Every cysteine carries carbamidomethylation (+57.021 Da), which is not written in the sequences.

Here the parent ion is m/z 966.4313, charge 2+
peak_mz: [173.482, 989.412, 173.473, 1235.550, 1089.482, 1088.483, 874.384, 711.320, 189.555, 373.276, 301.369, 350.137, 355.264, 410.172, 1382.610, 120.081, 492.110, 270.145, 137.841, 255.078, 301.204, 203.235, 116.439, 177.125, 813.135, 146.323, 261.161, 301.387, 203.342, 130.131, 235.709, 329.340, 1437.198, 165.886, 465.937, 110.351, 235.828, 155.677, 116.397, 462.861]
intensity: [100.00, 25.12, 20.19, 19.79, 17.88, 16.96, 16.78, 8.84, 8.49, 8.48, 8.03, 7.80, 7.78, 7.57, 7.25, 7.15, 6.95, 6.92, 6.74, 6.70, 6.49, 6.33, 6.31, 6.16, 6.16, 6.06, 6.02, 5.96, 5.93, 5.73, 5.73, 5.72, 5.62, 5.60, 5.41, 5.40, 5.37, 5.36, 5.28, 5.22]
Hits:
1. ISSFDFFVDYSGSMAMK	probable
Mods: none; Theoretical neutral mass: 1930.8481 Da; Error: -0.0 ppm; Intensity explained: 33%; Source protein: OmpA family protein (DVU_1422, Q72C62); Protein positions: 47-63; Neutral mass: 1930.848 Da; Order not fixed by the main ion series: I1-D5, S11-K17
Labelled peaks: 120.08 immonium F, 270.15 b3-18, 350.14 int. SFD, 410.17 int. FDF, 711.32 y7, 874.38 y8, 989.41 y9, 1088.48 y10, 1089.48 y10 13C, 1235.55 y11, 1382.61 y12

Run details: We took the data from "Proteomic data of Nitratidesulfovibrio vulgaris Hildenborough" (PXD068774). Species sampled: Nitratidesulfovibrio vulgaris str. Hildenborough. Conditions of this sample: strain: Hildenborough DSM 644; material: whole cell pellet; treatment: no sulfamethoxazole; dose: 0 µM; medium: hydrogen, acetate, sulfate; time: day 31, late stationary phase; extract: tryptic digest of crude extract. The proteins had been digested by trypsin. The instrument in this experiment was Orbitrap Fusion; ions were fragmented by HCD.